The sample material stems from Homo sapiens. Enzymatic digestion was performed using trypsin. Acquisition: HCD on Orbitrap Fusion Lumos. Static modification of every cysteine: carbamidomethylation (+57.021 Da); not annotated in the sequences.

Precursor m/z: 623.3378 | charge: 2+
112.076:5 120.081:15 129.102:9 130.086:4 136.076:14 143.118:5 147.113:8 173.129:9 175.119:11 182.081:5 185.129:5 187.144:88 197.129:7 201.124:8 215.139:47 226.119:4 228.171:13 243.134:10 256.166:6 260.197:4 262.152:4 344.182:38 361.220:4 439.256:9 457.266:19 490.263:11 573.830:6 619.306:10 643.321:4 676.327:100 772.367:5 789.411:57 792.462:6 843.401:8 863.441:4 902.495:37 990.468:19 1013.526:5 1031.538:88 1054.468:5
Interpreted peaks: y1 175.119 | y2 262.152 | y3 361.220 | y4 490.263 | y5 619.306 | y6 676.327 | y7 789.411 | y8 902.495 | y9 1031.538 | b2 215.139 | b3 344.182 | b4 457.266 | y9-H2O 1013.526 | b2-H2O 197.129 | b4-H2O 439.256 | a2 187.144 | int. IE 243.134
Call: TIELLGQ[+0.9840]EVSR
ID confidence: confident
Could also be: none close
Theoretical neutral mass: 1244.6612 Da | Error: -0.1 ppm | Explained intensity: 76% | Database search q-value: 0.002 | Source protein: Angiopoietin-like protein 8 (ANGPTL8, Q6UXH0) | Taxon: Homo sapiens